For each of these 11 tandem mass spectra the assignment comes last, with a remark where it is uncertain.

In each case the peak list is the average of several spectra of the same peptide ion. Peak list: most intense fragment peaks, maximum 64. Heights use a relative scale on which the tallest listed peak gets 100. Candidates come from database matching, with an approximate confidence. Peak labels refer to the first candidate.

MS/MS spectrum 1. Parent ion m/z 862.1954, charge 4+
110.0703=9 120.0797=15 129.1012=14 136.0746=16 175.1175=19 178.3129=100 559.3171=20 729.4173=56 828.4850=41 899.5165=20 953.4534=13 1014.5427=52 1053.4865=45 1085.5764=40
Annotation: [(729.4173, "y7"), (1014.5427, "y10"), (1053.4865, "b10"), (828.4850, "y8"), (1085.5764, "y11"), (559.3171, "y5"), (899.5165, "y9"), (175.1175, "y1"), (136.0746, "imm Y"), (110.0703, "imm H")]
Likeliest peptide: TPGHPEIGYTPGVETTTGPLGQGLAN[Deamidated]AVGLAIAER
Confidence in the match: 60%
Other contenders: something unlisted, 40%

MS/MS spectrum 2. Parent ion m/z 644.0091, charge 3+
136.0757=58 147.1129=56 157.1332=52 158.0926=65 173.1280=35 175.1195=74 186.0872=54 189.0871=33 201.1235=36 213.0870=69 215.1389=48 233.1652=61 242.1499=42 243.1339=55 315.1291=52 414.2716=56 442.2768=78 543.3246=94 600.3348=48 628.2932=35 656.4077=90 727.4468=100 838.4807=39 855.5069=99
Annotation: [(727.4468, "y7"), (855.5069, "y8"), (543.3246, "y5"), (656.4077, "y6"), (442.2768, "y4"), (175.1195, "y1"), (158.0926, "y1-NH3"), (243.1339, "EL internal"), (215.1389, "IT internal"), (242.1499, "IQ internal"), (838.4807, "y8-NH3"), (201.1235, "LS internal"), (173.1280, "LS-CO internal"), (189.0871, "b2")]
Likeliest peptide: TSELSTDDIIQAITPAVR
Confidence in the match: 90%

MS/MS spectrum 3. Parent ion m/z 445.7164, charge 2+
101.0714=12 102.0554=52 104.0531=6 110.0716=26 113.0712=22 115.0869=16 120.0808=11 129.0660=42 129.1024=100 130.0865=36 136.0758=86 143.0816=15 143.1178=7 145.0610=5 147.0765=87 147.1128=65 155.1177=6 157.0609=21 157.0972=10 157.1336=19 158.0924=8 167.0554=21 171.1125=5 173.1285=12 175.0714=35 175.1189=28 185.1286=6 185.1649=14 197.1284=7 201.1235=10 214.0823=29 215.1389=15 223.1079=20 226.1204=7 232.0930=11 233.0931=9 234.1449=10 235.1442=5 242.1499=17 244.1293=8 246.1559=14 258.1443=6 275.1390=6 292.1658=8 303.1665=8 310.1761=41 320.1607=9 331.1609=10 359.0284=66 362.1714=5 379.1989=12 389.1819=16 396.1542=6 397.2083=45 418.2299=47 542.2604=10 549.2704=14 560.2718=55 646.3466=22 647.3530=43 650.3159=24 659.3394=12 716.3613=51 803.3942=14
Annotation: [(129.1024, "y1-H2O"), (147.0765, "a2"), (136.0758, "imm Y"), (147.1128, "y1"), (560.2718, "y4"), (716.3613, "y6"), (397.2083, "y3"), (310.1761, "y2"), (130.0865, "y1-NH3"), (175.0714, "b2"), (214.0823, "b3-H2O"), (157.0609, "b2-H2O"), (803.3942, "y7"), (379.1989, "y3-H2O"), (659.3394, "y5"), (232.0930, "b3"), (157.0972, "GV internal"), (331.1609, "b4"), (542.2604, "y4-H2O"), (320.1607, "GVY internal"), (292.1658, "y2-H2O"), (303.1665, "a4"), (244.1293, "SGV internal"), (226.1204, "SGV-H2O internal"), (145.0610, "SG internal")]
Likeliest peptide: SSGVYSYK
Confidence in the match: 99%

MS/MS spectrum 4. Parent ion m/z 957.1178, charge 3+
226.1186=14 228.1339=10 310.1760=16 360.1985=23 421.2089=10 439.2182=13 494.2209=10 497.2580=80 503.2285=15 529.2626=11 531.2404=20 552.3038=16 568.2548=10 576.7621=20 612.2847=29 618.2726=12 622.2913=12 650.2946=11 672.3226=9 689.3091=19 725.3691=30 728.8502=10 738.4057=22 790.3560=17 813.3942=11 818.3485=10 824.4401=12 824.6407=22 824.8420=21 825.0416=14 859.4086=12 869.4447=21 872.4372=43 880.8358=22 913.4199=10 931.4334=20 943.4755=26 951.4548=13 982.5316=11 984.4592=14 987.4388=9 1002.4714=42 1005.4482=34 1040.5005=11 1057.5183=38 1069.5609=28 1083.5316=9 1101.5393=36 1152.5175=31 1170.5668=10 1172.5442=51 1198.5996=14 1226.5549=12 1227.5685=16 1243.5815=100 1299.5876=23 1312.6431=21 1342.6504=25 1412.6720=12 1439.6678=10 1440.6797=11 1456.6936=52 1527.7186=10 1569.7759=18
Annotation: [(1243.5815, "y11"), (497.2580, "y4"), (1172.5442, "y10"), (872.4372, "y7"), (1057.5183, "y9"), (1005.4482, "b10"), (1152.5175, "b11"), (725.3691, "y6"), (612.2847, "y5"), (943.4755, "y8"), (1342.6504, "y12"), (1299.5876, "b12"), (360.1985, "y3"), (531.2404, "b5"), (576.7621, "b11²⁺"), (689.3091, "b7"), (790.3560, "b8"), (1227.5685, "y22²⁺"), (503.2285, "b10²⁺"), (622.2913, "y11²⁺"), (618.2726, "b6"), (1412.6720, "b13"), (1226.5549, "y11-NH3"), (1440.6797, "y13-H2O isotope"), (650.2946, "b12²⁺"), (1040.5005, "y18²⁺"), (529.2626, "y9²⁺"), (494.2209, "b10-H2O²⁺"), (568.2548, "b11-NH3²⁺"), (1439.6678, "y13-H2O"), (987.4388, "b10-H2O")]
Likeliest peptide: TADKDSATSQFFIN[Deamidated]VADNAFLDHGQR
Confidence in the match: 99%

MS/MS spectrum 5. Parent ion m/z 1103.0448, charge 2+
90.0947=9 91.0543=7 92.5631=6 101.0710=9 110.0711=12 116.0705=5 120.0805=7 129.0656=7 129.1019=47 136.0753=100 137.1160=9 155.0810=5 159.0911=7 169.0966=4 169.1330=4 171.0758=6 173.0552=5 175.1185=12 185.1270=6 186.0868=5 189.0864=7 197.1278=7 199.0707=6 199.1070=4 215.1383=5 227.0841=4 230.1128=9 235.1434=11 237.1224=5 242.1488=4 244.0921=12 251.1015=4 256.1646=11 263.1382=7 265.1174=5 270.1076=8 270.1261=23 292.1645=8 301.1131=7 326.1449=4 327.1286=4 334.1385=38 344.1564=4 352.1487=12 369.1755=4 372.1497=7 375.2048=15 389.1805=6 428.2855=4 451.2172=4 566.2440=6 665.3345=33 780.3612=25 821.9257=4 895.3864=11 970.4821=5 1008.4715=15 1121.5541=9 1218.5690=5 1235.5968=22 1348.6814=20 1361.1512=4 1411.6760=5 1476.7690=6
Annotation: [(136.0753, "imm Y"), (334.1385, "b3-H2O"), (665.3345, "y5"), (780.3612, "y6"), (1235.5968, "y10"), (1348.6814, "y11"), (1008.4715, "y8"), (352.1487, "b3"), (175.1185, "y1"), (895.3864, "y7"), (235.1434, "YV-CO internal"), (1121.5541, "y9"), (101.0710, "imm Q"), (292.1645, "YK internal"), (120.0805, "imm F"), (263.1382, "YV internal"), (189.0864, "b2"), (566.2440, "b5"), (171.0758, "b2-H2O"), (1476.7690, "y12"), (237.1224, "TY-CO internal"), (265.1174, "TY internal"), (1218.5690, "y10-NH3"), (970.4821, "b8"), (451.2172, "b4")]
Likeliest peptide: STYVDYKINLLDDNQFTR
Confidence in the match: 99%

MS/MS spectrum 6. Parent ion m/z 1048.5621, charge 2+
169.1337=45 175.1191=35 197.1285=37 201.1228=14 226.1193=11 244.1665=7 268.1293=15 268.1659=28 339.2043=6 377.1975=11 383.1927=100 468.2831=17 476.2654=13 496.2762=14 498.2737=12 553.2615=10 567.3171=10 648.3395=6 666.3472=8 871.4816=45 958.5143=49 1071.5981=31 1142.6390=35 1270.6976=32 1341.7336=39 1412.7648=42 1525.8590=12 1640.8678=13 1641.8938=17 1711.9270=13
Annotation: [(383.1927, "PVAD internal"), (958.5143, "y9"), (871.4816, "y8"), (169.1337, "PV-CO internal"), (1412.7648, "y14"), (1341.7336, "y13"), (197.1285, "PV internal"), (1142.6390, "y11"), (175.1191, "y1"), (1270.6976, "y12"), (1071.5981, "y10"), (268.1659, "PVA internal"), (1641.8938, "y16 isotope"), (268.1293, "b3-H2O"), (201.1228, "LS internal"), (496.2762, "PVADI internal"), (1640.8678, "y16"), (476.2654, "y4"), (1711.9270, "y17"), (1525.8590, "y15"), (226.1193, "PQ internal"), (377.1975, "y3"), (553.2615, "b6-H2O"), (567.3171, "PVADIA internal"), (666.3472, "b7-H2O")]
Likeliest peptide: STPVADIAAQALSPQGIVAMR
Confidence in the match: 99%

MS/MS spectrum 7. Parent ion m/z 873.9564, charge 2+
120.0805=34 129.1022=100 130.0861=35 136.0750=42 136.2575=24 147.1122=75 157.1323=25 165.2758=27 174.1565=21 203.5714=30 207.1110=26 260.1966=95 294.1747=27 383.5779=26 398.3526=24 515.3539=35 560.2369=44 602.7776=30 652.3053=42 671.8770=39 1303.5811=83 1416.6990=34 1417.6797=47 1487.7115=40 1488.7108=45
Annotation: [(129.1022, "y1-H2O"), (260.1966, "y2"), (1303.5811, "b13"), (147.1122, "y1"), (1417.6797, "b14 isotope"), (1488.7108, "b15 isotope"), (560.2369, "b11²⁺"), (652.3053, "b13²⁺"), (1487.7115, "b15"), (671.8770, "y13²⁺"), (515.3539, "y5"), (130.0861, "y1-NH3"), (1416.6990, "b14")]
Likeliest peptide: TMGDATRGEEAIALALK
Confidence in the match: 90%

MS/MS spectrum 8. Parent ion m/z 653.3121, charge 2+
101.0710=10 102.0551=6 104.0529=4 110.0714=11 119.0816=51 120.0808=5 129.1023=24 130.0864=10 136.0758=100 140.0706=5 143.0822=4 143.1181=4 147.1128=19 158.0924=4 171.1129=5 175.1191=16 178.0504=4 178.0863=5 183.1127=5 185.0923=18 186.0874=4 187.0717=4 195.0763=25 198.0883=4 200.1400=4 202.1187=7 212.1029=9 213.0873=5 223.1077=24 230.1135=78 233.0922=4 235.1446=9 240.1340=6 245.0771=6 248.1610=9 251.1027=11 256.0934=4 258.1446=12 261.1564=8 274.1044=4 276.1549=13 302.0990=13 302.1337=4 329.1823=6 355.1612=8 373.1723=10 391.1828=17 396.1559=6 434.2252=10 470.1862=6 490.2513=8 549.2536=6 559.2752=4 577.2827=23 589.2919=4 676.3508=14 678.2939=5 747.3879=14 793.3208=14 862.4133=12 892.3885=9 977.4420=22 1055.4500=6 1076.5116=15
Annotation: [(230.1135, "b2"), (129.1023, "y1-H2O"), (577.2827, "y5"), (977.4420, "y9"), (147.1128, "y1"), (391.1828, "y3"), (1076.5116, "y10"), (747.3879, "y7"), (676.3508, "y6"), (276.1549, "y2"), (302.0990, "N[Deamidated]N[Deamidated]A internal"), (258.1446, "y2-H2O"), (862.4133, "y8"), (130.0864, "y1-NH3"), (101.0710, "imm Q"), (373.1723, "y3-H2O"), (212.1029, "b2-H2O"), (490.2513, "y4"), (202.1187, "a2"), (329.1823, "b3"), (102.0551, "imm E"), (213.0873, "b2-NH3"), (559.2752, "y5-H2O"), (302.1337, "SVD internal")]
Likeliest peptide: TQVN[Deamidated]N[Deamidated]AVSVDEK
Confidence in the match: 99%

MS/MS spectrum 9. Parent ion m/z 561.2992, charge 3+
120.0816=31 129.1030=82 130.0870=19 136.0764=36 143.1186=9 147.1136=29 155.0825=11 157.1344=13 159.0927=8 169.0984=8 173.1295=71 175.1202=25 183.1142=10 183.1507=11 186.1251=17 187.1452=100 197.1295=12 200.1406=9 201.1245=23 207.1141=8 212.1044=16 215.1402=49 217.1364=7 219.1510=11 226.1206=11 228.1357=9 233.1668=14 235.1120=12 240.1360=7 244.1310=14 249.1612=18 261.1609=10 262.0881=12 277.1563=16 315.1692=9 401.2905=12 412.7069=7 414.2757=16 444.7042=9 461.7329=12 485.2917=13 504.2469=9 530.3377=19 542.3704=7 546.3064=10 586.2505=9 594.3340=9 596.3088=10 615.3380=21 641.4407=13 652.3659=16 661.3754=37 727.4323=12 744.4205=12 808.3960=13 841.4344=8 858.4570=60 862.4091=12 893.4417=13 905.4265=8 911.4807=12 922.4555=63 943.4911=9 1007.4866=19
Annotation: [(187.1452, "a2"), (129.1030, "y1-H2O"), (215.1402, "b2"), (136.0764, "imm Y"), (147.1136, "y1"), (615.3380, "y5-NH3"), (1007.4866, "y9"), (130.0870, "y1-NH3"), (893.4417, "y8"), (262.0881, "GGM[Oxidation] internal"), (197.1295, "b2-H2O"), (596.3088, "y11²⁺"), (943.4911, "y9-CH4SO"), (504.2469, "y9²⁺")]
Likeliest peptide: TLLYAINGGM[Oxidation]DEKLK
Confidence in the match: 90%

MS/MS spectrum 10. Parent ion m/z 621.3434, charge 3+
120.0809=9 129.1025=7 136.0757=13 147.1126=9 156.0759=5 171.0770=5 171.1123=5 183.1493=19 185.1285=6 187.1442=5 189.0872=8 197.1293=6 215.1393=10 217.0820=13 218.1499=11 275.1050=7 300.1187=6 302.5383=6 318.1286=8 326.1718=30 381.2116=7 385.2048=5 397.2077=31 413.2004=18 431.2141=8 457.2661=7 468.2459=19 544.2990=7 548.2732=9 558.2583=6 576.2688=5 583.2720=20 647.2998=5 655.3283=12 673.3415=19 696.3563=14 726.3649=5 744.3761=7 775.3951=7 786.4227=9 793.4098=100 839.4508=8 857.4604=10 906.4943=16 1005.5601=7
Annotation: [(793.4098, "y7"), (397.2077, "y7²⁺"), (326.1718, "PLD internal"), (583.2720, "y5"), (673.3415, "b6"), (468.2459, "y4"), (413.2004, "b4-H2O"), (906.4943, "y8"), (696.3563, "y6"), (136.0757, "imm Y"), (217.0820, "b2"), (655.3283, "b6-H2O"), (218.1499, "y2"), (215.1393, "TL internal"), (857.4604, "b8"), (786.4227, "b7"), (147.1126, "y1"), (839.4508, "b8-H2O"), (431.2141, "b4"), (318.1286, "b3"), (189.0872, "a2"), (381.2116, "y3"), (775.3951, "y7-H2O"), (129.1025, "y1-H2O"), (457.2661, "TLLE internal"), (544.2990, "b5"), (1005.5601, "y9"), (300.1187, "b3-H2O"), (197.1293, "TL-H2O internal"), (185.1285, "IA internal"), (576.2688, "PLDSY internal"), (187.1442, "TL-CO internal"), (647.2998, "PLDSYA internal"), (171.1123, "AV internal")]
Likeliest peptide: TDTLLEIAVLPLDSYAK
Confidence in the match: 99%

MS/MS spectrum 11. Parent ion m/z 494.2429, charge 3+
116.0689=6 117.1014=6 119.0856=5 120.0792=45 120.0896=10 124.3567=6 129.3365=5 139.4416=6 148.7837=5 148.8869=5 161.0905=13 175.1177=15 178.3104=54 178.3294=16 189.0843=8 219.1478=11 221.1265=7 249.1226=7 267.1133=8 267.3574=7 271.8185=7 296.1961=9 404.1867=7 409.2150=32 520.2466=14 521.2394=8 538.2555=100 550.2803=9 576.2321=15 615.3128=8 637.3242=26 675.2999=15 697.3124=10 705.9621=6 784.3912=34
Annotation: [(538.2555, "y4"), (120.0792, "imm F"), (784.3912, "y6"), (409.2150, "y3"), (637.3242, "y5"), (175.1177, "y1"), (520.2466, "y4-H2O"), (161.0905, "a2"), (697.3124, "b6"), (550.2803, "b5"), (189.0843, "b2"), (249.1226, "TF internal"), (221.1265, "TF-CO internal")]
Likeliest peptide: TSTFLM[Oxidation]FVEYAR
Confidence in the match: 99%

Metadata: Material from Escherichia coli was analysed. The technique used to fragment the peptides was HCD.